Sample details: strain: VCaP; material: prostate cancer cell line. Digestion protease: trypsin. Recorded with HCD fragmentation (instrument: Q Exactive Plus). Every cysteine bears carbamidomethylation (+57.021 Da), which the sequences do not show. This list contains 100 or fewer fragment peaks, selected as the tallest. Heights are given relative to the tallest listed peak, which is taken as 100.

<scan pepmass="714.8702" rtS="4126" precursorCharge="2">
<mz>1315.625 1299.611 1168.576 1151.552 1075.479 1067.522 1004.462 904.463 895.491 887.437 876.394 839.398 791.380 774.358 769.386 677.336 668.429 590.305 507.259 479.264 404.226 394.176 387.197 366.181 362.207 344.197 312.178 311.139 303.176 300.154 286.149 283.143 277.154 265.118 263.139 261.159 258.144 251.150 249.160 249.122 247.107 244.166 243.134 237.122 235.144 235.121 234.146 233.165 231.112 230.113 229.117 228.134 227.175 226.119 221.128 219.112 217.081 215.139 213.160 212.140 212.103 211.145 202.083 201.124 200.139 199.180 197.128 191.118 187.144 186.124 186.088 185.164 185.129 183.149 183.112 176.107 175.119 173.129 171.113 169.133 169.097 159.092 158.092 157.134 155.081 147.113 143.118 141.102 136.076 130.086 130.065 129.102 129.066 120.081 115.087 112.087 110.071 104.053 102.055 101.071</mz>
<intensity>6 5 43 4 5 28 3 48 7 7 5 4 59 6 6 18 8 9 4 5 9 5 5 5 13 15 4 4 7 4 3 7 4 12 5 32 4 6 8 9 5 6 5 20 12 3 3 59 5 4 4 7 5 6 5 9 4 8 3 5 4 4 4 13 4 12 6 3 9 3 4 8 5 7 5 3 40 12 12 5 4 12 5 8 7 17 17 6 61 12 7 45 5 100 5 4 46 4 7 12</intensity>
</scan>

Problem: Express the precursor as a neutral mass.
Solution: Take the m/z, subtract 1.00728, multiply what remains by 2, and you get 1427.726 Da.

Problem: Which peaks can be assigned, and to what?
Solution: 175.119 [y1], 303.176 [y2], 404.226 [y3], 590.305 [y4], 677.336 [y5], 791.380 [y6], 904.463 [y7], 1067.522 [y8], 1168.576 [y9], 261.159 [b2], 362.207 [b3], 158.092 [y1-NH3], 286.149 [y2-NH3], 387.197 [y3-NH3], 774.358 [y6-NH3], 887.437 [y7-NH3], 1151.552 [y9-NH3], 344.197 [b3-H2O], 507.259 [b4-H2O], 233.165 [a2], 200.139 [IN-CO internal], 202.083 [NS internal], 212.103 [TQ-H2O internal], 221.128 [FT-CO internal], 228.134 [IN internal], 230.113 [TQ internal], 231.112 [FT-H2O internal], 237.122 [TY-CO internal], 247.107 [TY-H2O internal], 249.122 [FT internal], 249.160 [YI-CO internal], 265.118 [TY internal], 277.154 [YI internal], 101.071 [imm Q], 112.087 [imm R-NH3], 120.081 [imm F], 136.076 [imm Y], 159.092 [imm W]

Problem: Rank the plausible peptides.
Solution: IFTYINSWTQR
Estimated confidence: high

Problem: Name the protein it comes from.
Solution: Ubiquitin carboxyl-terminal hydrolase 34 (USP34, Q70CQ2), residues 34 to 44.

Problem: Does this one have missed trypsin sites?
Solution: Zero missed sites.

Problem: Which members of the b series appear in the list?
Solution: b2 and b3.

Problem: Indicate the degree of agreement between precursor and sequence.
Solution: The error is +4.3 ppm relative to the theoretical m/z of 714.8672.